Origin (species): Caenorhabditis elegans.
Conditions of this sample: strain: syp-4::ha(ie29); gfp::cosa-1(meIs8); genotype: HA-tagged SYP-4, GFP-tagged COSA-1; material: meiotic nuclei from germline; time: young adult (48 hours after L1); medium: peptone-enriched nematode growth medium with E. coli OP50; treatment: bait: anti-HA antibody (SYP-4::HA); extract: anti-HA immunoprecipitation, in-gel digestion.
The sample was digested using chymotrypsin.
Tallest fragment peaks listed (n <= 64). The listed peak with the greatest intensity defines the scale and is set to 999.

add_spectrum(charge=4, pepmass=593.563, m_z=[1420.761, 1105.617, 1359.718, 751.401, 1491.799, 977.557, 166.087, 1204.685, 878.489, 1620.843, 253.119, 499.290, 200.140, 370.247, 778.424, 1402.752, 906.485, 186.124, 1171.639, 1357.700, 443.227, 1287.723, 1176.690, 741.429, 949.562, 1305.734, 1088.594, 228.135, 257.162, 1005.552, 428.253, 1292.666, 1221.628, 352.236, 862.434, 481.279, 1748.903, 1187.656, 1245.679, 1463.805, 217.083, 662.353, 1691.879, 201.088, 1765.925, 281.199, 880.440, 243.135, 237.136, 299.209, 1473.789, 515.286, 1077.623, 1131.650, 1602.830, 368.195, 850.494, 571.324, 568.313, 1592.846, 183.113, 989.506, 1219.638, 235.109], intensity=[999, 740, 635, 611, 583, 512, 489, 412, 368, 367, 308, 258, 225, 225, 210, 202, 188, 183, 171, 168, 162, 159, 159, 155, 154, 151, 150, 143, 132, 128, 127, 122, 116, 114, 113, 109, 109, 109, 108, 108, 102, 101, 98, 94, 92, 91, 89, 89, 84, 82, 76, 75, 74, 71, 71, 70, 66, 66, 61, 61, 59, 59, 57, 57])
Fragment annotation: 166.087 y1 +F, 253.119 y2 +S, 751.401 y7, 880.440 y8 +E, 200.140 b2 +AK, 257.162 b3 +G, 443.227 b5 +AD, 571.324 b6 +K, 741.429 b8 +AV, 878.489 b9 +H, 977.557 b10 +V, 1105.617 b11 +Q, 1204.685 b12 +V, 1305.734 b13 +T, 1420.761 b14 +D, 1491.799 b15 +A, 1620.843 b16 +E, 1691.879 b17 +A, 1748.903 b18 +G, 235.109 y2-H2O, 662.353 y6-H2O, 862.434 y8-H2O, 183.113 b2-NH3, 1088.594 b11-NH3, 1187.656 b12-NH3, 1287.723 b13-H2O, 1402.752 b14-H2O, 1473.789 b15-H2O, 1602.830 b16-H2O, 850.494 a9, 949.562 a10, 1077.623 a11, 1176.690 a12, 1463.805 a15, 1592.846 a16, 186.124 internal-KG, 201.088 internal-AE, 217.083 internal-TD, 228.135 internal-VQ, 237.136 internal-VH, 243.135 internal-LE, 299.209 internal-KAV, 370.247 internal-AGKL, 428.253 internal-VQVT
Proposed sequence: AKGADKAVHVQVTDAEAGKLESF, 0.99
Modified residues: none
Calculated mass: 2370.2179 Da
Intensity explained: 76%
Bonds covered: 17 of 22
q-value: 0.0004
Protein: Electron transfer flavoprotein subunit beta (etfb-1, Q9TXI4)
Protein positions: 77-99
Protein's organism: Caenorhabditis elegans
Neutral mass: 2370.223 Da
Order taken from the database: A1-K2, A4-D5, A7-V8, K19-E21